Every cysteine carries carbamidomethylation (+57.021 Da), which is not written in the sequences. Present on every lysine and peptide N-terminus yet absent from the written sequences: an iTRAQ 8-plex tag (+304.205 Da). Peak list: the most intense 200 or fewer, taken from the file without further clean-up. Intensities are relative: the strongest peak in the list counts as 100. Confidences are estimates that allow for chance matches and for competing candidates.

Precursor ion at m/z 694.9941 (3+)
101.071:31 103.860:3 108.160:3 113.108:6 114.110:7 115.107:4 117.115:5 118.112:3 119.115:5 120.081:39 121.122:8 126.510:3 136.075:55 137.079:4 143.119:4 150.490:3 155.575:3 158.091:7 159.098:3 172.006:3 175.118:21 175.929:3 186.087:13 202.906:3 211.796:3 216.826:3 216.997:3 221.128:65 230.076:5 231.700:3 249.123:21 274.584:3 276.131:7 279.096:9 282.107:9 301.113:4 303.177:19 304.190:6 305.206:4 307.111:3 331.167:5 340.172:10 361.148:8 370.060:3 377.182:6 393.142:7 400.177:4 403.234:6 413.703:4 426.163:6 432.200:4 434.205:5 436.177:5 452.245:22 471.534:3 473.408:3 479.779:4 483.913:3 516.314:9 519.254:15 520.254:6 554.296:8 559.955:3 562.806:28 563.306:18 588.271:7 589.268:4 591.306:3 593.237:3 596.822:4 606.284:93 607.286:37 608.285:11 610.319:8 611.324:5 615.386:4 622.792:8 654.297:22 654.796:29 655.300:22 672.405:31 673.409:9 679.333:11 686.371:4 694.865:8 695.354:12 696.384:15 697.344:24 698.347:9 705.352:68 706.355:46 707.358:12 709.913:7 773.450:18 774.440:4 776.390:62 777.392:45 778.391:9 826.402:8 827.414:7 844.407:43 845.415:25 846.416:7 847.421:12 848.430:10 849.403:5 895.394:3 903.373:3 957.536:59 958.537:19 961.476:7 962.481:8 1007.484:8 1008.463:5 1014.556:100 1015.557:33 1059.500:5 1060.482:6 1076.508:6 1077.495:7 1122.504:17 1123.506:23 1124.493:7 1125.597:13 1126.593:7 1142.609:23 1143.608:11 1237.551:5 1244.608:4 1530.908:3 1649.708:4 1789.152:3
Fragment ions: y5 at 606.284; y6 at 705.352; y7 at 776.390; immonium Y at 136.075; y6 isotope at 706.355; y7 isotope at 777.392; b5 at 844.407; y5 isotope at 607.286; immonium Q at 101.071; b5 isotope at 845.415; b4 at 697.344; b7 isotope at 1123.506; b1 at 452.245; y1 at 175.118; y2 at 303.177; b7 at 1122.504; y4 at 519.254; y8 at 847.421; y6 2nd isotope at 707.358; b4-H2O at 679.333; y5 2nd isotope at 608.285; y8 isotope at 848.430; b4 isotope at 698.347; y7 2nd isotope at 778.391; tag reporter at 121.122; b5-H2O at 826.402; b3 at 610.319; b6 at 1007.484; y9 isotope at 962.481; y1-NH3 at 158.091; internal YDN at 393.142; y9 at 961.476; y5-H2O at 588.271; tag reporter at 114.110; b5 2nd isotope at 846.416; y4 isotope at 520.254; y10 at 1076.508; internal FYD at 426.163; tag reporter at 113.108; tag reporter at 117.115; tag reporter at 119.115; b3 isotope at 611.324; immonium Y isotope at 137.079; tag reporter at 115.107; internal DNA at 301.113; tag reporter at 118.112
Peptide matches:
- M(+15.99)GTSFYDNAAVSSEQR (secure, 99%)
Modifications: oxidation on M1 | Molecular formula: C80[13C]7H135N24[15N]O32S | Theoretical neutral mass: 2081.9631 Da | Mass error: -1.3 ppm | Protein match: Uncharacterized protein (PHATRDRAFT_46336, B7G0V7) | Protein's organism: Phaeodactylum tricornutum

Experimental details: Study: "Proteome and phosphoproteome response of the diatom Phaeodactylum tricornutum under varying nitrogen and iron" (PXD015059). Sample from Phaeodactylum tricornutum. Sample details: material: cells. Protease: trypsin. The peptides were measured on LTQ Orbitrap Velos.